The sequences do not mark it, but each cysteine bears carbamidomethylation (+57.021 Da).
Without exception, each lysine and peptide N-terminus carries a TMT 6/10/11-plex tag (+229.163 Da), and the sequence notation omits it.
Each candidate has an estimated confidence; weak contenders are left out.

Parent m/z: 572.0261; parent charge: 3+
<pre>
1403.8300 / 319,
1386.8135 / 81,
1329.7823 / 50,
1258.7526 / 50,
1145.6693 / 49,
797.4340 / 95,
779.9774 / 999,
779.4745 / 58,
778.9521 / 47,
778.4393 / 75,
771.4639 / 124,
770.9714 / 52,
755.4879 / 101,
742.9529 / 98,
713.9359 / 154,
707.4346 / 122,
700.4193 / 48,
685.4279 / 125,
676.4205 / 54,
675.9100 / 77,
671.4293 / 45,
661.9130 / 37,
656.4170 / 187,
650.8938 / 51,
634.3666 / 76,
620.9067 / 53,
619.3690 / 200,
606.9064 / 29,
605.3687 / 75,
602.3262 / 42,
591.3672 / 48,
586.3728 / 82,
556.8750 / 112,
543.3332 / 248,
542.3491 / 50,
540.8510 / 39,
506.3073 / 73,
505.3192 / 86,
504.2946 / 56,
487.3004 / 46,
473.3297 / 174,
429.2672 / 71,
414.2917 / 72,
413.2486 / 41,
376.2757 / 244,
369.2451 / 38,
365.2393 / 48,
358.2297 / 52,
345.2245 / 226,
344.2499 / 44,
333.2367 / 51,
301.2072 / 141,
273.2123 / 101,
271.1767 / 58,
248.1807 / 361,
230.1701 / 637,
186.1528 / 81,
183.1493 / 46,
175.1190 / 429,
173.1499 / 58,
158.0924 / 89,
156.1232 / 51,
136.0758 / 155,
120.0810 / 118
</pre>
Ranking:
1. ALELVKQEGLR (almost certain, 99%)
Modifications: only the fixed ones
Monoisotopic mass: 1713.0554 Da
Intensity explained: 40%
Bond coverage: 10 of 10
From protein: Phospholipid transfer protein (PLTP, P55058)
Marked peaks:
<pre>
1403.8300 / 319 [none],
1386.8135 / 81 [none],
1329.7823 / 50 [none],
1258.7526 / 50 [none],
1145.6693 / 49 [none],
797.4340 / 95 [none],
779.9774 / 999 [none],
779.4745 / 58 [none],
778.9521 / 47 [none],
778.4393 / 75 [none],
771.4639 / 124 [none],
770.9714 / 52 [none],
755.4879 / 101 [b5],
742.9529 / 98 [none],
713.9359 / 154 [b9^2+],
707.4346 / 122 [y10^2+],
700.4193 / 48 [none],
685.4279 / 125 [b8^2+],
676.4205 / 54 [b8-H2O^2+],
675.9100 / 77 [none],
671.4293 / 45 [none],
661.9130 / 37 [none],
656.4170 / 187 [b4],
650.8938 / 51 [y9^2+],
634.3666 / 76 [none],
620.9067 / 53 [b7^2+],
619.3690 / 200 [none],
606.9064 / 29 [none],
605.3687 / 75 [none],
602.3262 / 42 [y5],
591.3672 / 48 [none],
586.3728 / 82 [y8^2+],
556.8750 / 112 [b6^2+],
543.3332 / 248 [b3],
542.3491 / 50 [none],
540.8510 / 39 [none],
506.3073 / 73 [none],
505.3192 / 86 [none],
504.2946 / 56 [none],
487.3004 / 46 [none],
473.3297 / 174 [none],
429.2672 / 71 [none],
414.2917 / 72 [b2],
413.2486 / 41 [none],
376.2757 / 244 [none],
369.2451 / 38 [none],
365.2393 / 48 [none],
358.2297 / 52 [none],
345.2245 / 226 [y3],
344.2499 / 44 [none],
333.2367 / 51 [none],
301.2072 / 141 [b1],
273.2123 / 101 [a1],
271.1767 / 58 [y2-NH3],
248.1807 / 361 [none],
230.1701 / 637 [whole tag],
186.1528 / 81 [none],
183.1493 / 46 [none],
175.1190 / 429 [y1],
173.1499 / 58 [none],
158.0924 / 89 [y1-NH3],
156.1232 / 51 [none],
136.0758 / 155 [none],
120.0810 / 118 [none]
</pre>

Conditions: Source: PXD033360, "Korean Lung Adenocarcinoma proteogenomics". Sample species: Homo sapiens. Conditions of this sample: material: lung tissue; clinical group: never-smoker lung adenocarcinoma without EGFR or ALK alteration; extract: tryptic peptides, high-pH reversed-phase fraction, global proteome; fraction: 13. The protein sample was treated with trypsin for digestion. Recorded with HCD fragmentation (instrument: Q Exactive).